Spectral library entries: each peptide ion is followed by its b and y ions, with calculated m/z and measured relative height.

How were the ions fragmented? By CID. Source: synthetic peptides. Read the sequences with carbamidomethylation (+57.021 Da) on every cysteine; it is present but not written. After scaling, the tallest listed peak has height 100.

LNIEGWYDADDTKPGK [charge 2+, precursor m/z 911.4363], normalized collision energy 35
301.187 47 y3
341.218 6 b3
416.214 1 y8 2+
429.282 9 y4
470.261 7 b4
527.282 3 b5
530.330 47 y5
555.259 6 y10 2+
645.357 30 y6
648.299 2 y11 2+
676.810 12 y12 2+
713.362 19 b6
741.331 20 y13 2+
760.384 20 y7
761.346 3 b13 2+
797.873 50 y14 2+
831.421 55 y8
838.384 5 b15 2+
854.894 20 y15 2+
876.425 13 b7
946.448 53 y9
991.452 25 b8
1062.489 10 b9
1109.511 100 y10
1177.516 21 b10
1292.543 46 b11
1295.590 33 y11
1352.612 94 y12
1393.591 16 b12
1481.654 30 y13
1521.686 62 b13
1594.738 6 y14
1618.738 1 b14
1675.760 2 b15

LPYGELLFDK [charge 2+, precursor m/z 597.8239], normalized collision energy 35
211.144 8 b2
262.140 6 y2
318.192 2 y5 2+
374.207 7 b3
382.713 1 y6 2+
409.208 17 y3
411.224 1 y7 2+
431.229 2 b4
492.755 33 y8 2+
522.292 13 y4
560.271 7 b5
635.376 18 y5
673.356 10 b6
764.419 13 y6
786.440 10 b7
821.440 74 y7
933.508 6 b8
984.504 100 y8
1048.535 13 b9
1081.556 25 y9

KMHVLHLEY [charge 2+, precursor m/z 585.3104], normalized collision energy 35
182.081 2 y1
260.143 3 b2
281.137 1 y4 2+
305.181 1 b5 2+
311.124 2 y2
373.710 3 b6 2+
387.213 1 y6 2+
397.202 4 b3
424.208 3 y3
430.252 14 b7 2+
455.743 4 y7 2+
494.773 100 b8 2+
496.270 10 b4
521.263 7 y8 2+
561.267 12 y4
609.354 9 b5
674.351 12 y5
746.413 15 b6
773.419 6 y6
859.497 20 b7
910.478 11 y7
988.540 3 b8
1041.519 7 y8

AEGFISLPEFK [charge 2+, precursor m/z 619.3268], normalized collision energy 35
201.087 7 b2
258.108 8 b3
294.181 5 y2
317.184 1 y5 2+
405.177 18 b4
417.242 1 y7 2+
423.224 1 y3
518.261 29 b5
519.287 8 y9 2+
520.277 60 y4
583.808 2 y10 2+
605.293 8 b6
633.361 19 y5
718.377 21 b7
720.393 100 y6
815.430 1 b8
833.477 71 y7
944.472 4 b9
980.545 6 y8
1037.567 37 y9
1091.541 3 b10
1166.609 1 y10

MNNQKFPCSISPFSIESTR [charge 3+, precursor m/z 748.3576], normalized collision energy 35
246.091 2 b2
276.167 1 y2
303.166 1 y5 2+
360.134 1 b3
363.199 6 y3
382.181 1 b6 2+
420.217 2 y7 2+
468.743 40 y8 2+
488.192 5 b4
492.241 13 y4
510.723 2 b8 2+
512.259 23 y9 2+
554.239 7 b9 2+
568.801 1 y10 2+
605.325 12 y5
610.781 20 b10 2+
612.317 3 y11 2+
616.287 6 b5
654.297 42 b11 2+
692.332 24 y12 2+
692.357 24 y6
740.859 15 y13 2+
763.356 25 b6
776.358 7 b13 2+
814.393 9 y14 2+
819.874 3 b14 2+
839.426 11 y7
860.408 1 b7
876.416 6 b15 2+
878.440 10 y15 2+
936.479 100 y8
940.937 4 b16 2+
942.470 5 y16 2+
984.453 2 b17 2+
999.491 23 y17 2+
1020.439 3 b8
1023.511 72 y9
1034.977 2 b18 2+
1107.471 5 b9
1136.595 5 y10
1220.555 11 b10
1223.627 5 y11
1307.587 12 b11
1383.657 1 y12
1480.710 1 y13

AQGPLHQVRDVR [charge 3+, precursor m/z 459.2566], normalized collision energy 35
175.119 1 y1
195.111 1 y3 2+
200.103 8 b2
257.124 3 b3
274.187 41 y2
322.696 1 y5 2+
354.177 1 b4
386.725 2 y6 2+
389.214 1 y3
416.227 1 b8 2+
467.261 1 b5
494.278 1 b9 2+
511.796 1 y8 2+
551.791 56 b10 2+
560.323 12 y9 2+
588.833 100 y10 2+
601.325 1 b11 2+
604.320 1 b6
644.384 2 y5
652.863 1 y11 2+
732.379 1 b7
831.447 1 b8
1119.638 1 y9

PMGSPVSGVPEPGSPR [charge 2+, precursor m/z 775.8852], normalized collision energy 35
229.101 1 b2
272.172 2 y2
286.122 3 b3
359.204 1 y3
373.154 10 b4
416.225 1 y4
448.235 1 y9 2+
470.207 1 b5
513.278 42 y5
541.285 2 y11 2+
569.275 7 b6
589.812 6 y12 2+
633.328 1 y13 2+
642.321 2 y6
656.307 5 b7
661.839 2 y14 2+
713.329 2 b8
727.359 1 y15 2+
739.373 100 y7
812.397 36 b9
838.442 6 y8
895.463 18 y9
909.450 1 b10
982.495 23 y10
1038.492 21 b11
1081.564 3 y11
1135.545 1 b12
1178.616 48 y12
1192.567 1 b13
1265.648 2 y13
1279.599 4 b14
1322.670 11 y14
1376.651 1 b15
1453.710 1 y15

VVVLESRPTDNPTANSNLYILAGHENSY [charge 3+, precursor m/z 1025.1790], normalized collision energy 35
298.213 1 b3
325.132 1 y5 2+
353.643 1 y6 2+
383.156 2 y3
389.162 1 y7 2+
392.240 1 b7 2+
411.297 3 b4
491.290 1 b9 2+
512.199 4 y4
540.339 5 b5
548.803 1 b10 2+
583.777 2 y10 2+
605.825 3 b11 2+
627.371 3 b6
640.320 1 y11 2+
649.258 11 y5
654.351 4 b12 2+
697.341 2 y12 2+
704.875 11 b13 2+
706.279 70 y6
740.394 12 b14 2+
740.857 12 y13 2+
777.316 72 y7
783.472 72 b7
797.878 20 y14 2+
833.397 12 y15 2+
880.525 7 b8
883.921 2 y16 2+
890.400 100 y8
897.953 11 b17 2+
932.447 38 y17 2+
954.495 89 b18 2+
981.573 14 b9
1003.484 51 y9
1036.026 32 b19 2+
1046.982 4 y19 2+
1096.600 33 b10
1097.506 14 y20 2+
1149.110 50 b21 2+
1166.548 74 y10
1210.643 59 b11
1213.140 17 b23 2+
1279.632 16 y11
1307.695 1 b12
1393.675 13 y12
1408.743 10 b13
1438.197 56 y26 2+
1479.780 20 b14
1480.707 26 y13
1487.731 2 y27 2+
1593.823 7 b15
1594.750 22 y14
1665.787 7 y15
1680.855 2 b16
1766.834 1 y16
1794.898 1 b17
1863.887 1 y17
1907.982 1 b18
1977.930 1 y18

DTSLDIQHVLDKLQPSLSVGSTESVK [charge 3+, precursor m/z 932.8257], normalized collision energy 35
282.155 1 y5 2+
304.114 1 b3
325.671 1 y6 2+
333.213 1 y3
354.182 1 y7 2+
417.198 2 b4
447.232 1 y9 2+
455.717 1 b8 2+
462.256 1 y4
505.251 1 b9 2+
532.225 4 b5
547.290 1 y11 2+
563.304 2 y5
595.817 13 y12 2+
619.307 2 b11 2+
645.309 5 b6
650.336 7 y6
659.846 3 y13 2+
683.354 4 b12 2+
707.357 18 y7
716.388 2 y14 2+
739.896 16 b13 2+
773.368 4 b7
780.436 23 y15 2+
803.925 67 b14 2+
806.425 13 y8
837.949 9 y16 2+
852.452 6 b15 2+
893.457 24 y9
894.491 26 y17 2+
895.968 29 b16 2+
910.427 12 b8
944.025 4 y18 2+
952.510 9 b17 2+
996.026 4 b18 2+
1006.542 9 y10
1009.495 11 b9
1012.555 12 y19 2+
1045.560 9 b19 2+
1074.071 6 b20 2+
1076.584 10 y20 2+
1093.573 7 y11
1117.587 4 b21 2+
1122.579 12 b10
1133.126 9 y21 2+
1168.111 4 b22 2+
1190.626 100 y12
1190.640 100 y22 2+
1232.632 5 b23 2+
1237.606 17 b11
1276.148 3 b24 2+
1290.698 3 y24 2+
1318.685 6 y13
1325.682 7 b25 2+
1365.701 4 b12
1431.769 3 y14
1478.785 2 b13
1559.864 1 y15
1606.844 5 b14
1674.891 1 y16
1703.896 1 b15
1790.928 1 b16
1887.043 1 y18
1904.012 1 b17